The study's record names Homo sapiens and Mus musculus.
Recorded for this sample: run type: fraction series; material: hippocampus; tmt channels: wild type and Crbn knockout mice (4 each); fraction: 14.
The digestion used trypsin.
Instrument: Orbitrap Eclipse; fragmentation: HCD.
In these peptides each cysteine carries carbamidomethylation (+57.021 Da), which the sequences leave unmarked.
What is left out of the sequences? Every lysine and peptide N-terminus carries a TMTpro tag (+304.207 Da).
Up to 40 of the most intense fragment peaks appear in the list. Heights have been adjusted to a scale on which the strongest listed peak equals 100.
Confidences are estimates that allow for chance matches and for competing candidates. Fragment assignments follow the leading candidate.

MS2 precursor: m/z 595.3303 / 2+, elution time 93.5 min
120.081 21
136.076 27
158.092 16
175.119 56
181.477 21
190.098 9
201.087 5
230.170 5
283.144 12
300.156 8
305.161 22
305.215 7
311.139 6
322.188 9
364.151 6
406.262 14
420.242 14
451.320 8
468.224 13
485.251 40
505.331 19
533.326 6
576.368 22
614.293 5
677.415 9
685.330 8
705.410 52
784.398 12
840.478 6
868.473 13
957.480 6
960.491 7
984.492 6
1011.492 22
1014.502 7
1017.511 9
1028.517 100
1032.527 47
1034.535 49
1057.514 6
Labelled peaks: 175.119 [y1 +R] | 322.188 [y2 +F] | 485.251 [y3 +Y] | 614.293 [y4 +Q[+0.9840]] | 685.330 [y5 +A] | 784.398 [y6 +V] | 406.262 [b1 +T] | 505.331 [b2 +V] | 576.368 [b3 +A] | 705.410 [b4 +Q[+0.9840]] | 868.473 [b5 +Y] | 158.092 [y1-NH3] | 305.161 [y2-NH3] | 468.224 [y3-NH3] | 677.415 [a4] | 840.478 [a5] | 201.087 [int AQ[+0.9840]] | 283.144 [int YF-CO] | 300.156 [int VAQ[+0.9840]] | 311.139 [int YF] | 364.151 [int AQ[+0.9840]Y] | 120.081 [imm. F] | 136.076 [imm. Y] | 305.215 [cleaved tag]
Top candidate: TVAQ[+0.9840]YFR
Reliability: 0.99
Mods: deamidation on Q4
Monoisotopic mass: 1188.6464 Da
Precursor error: -0.3 ppm
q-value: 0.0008
Measured neutral mass: 1188.646 Da